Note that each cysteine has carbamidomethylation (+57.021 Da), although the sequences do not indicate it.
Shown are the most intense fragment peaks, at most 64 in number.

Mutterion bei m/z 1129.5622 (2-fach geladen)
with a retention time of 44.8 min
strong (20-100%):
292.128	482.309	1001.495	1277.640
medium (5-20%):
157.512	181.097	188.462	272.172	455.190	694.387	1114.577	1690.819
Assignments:
272.172 → y(2) +PR
482.309 → y(4) +PI
694.387 → y(6) +PD
1001.495 → y(9) +GSY
1114.577 → y(10) +I
1277.640 → y(11) +Y
1690.819 → y(15)
292.128 → b(2) +YQ
455.190 → b(3) +Y
Top candidate: YQYLGENIYIGSYPDPIPR
ID confidence: near certain, 99%
PTMs: none
Chemical formula: C106H152N24O31
Theoretical neutral mass: 2257.1055 Da
Bonds covered: 9 of 18
Measured neutral mass: 2257.110 Da
Residues whose order the peaks leave open: Y1-Q2, G5-I8, G11-Y13, P14-D15, P16-I17, P18-R19

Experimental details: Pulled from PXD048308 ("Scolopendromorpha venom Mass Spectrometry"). Sample conditions: organism: Hemiscolopendra marginata; material: whole venom; extract: tryptic digest with spiked E. coli protein standards. Peptides were produced with trypsin as the protease. Instrument | Q Exactive HF.